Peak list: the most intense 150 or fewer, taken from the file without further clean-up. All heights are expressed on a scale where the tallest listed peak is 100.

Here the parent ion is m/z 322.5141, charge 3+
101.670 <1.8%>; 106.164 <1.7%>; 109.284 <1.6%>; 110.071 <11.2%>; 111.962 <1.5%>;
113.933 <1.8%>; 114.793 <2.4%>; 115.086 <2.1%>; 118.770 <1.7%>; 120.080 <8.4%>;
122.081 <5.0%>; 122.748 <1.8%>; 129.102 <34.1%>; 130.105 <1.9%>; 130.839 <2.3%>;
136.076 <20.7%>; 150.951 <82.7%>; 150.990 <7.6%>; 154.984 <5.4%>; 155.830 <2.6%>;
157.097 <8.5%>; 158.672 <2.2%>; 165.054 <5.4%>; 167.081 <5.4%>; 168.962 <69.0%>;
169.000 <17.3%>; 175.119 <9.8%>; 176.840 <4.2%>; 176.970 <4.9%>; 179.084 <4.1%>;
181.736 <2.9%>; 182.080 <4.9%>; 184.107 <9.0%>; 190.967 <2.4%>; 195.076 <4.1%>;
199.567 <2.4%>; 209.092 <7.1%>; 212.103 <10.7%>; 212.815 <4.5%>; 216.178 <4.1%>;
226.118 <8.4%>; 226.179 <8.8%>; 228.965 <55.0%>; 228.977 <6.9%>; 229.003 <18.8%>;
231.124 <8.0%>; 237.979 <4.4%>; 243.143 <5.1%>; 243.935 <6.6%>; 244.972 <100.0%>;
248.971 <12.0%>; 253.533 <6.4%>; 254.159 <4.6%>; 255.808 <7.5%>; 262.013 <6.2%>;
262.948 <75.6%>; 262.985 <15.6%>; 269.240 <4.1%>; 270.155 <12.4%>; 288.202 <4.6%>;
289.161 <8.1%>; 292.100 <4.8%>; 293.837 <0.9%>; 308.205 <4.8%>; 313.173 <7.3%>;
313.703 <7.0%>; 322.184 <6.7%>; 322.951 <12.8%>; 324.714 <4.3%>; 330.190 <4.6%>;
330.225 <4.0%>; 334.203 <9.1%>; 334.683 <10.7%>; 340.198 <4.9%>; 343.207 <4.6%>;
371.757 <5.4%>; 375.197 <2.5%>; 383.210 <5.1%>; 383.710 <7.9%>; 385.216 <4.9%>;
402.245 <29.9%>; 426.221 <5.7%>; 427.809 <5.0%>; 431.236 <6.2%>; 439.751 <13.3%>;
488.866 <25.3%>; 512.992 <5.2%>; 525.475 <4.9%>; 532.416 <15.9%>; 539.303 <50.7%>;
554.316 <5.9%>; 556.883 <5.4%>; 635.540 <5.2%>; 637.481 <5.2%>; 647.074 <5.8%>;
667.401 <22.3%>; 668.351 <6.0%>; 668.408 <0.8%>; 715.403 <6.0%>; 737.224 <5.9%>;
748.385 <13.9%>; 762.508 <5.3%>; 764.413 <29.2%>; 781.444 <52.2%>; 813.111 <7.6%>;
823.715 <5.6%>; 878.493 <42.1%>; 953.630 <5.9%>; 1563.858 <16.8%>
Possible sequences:
- SPNKHNRL - 0.99
Mods: none
Molecular formula: C40H68N16O12
Precursor error: +0.2 ppm
Bonds covered: 6 of 7
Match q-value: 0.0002
Order not fixed by the main ion series: R7-L8
Assignments:
781.444: y6
539.303: y4
878.493: y7
402.245: y3
764.413: y6-NH3
667.401: y5
439.751: y7++
270.155: y4++
110.071: immonium H
334.203: y5++
157.097: a2
431.236: y7-NH3++
167.081: b2-H2O
385.216: y3-NH3
340.198: int(PNK)
288.202: y2
668.408: y5 isotope

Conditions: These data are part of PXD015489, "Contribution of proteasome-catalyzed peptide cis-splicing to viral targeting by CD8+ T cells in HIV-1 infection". Species of origin: Homo sapiens. Sample details: strain: C8166; material: T cell line cells; treatment: HIV-1 IIIB infection; extract: HLA class I-bound peptides (W6/32 immunoprecipitation). These peptides were analyzed without prior protease digestion. Measured on Orbitrap Fusion Lumos.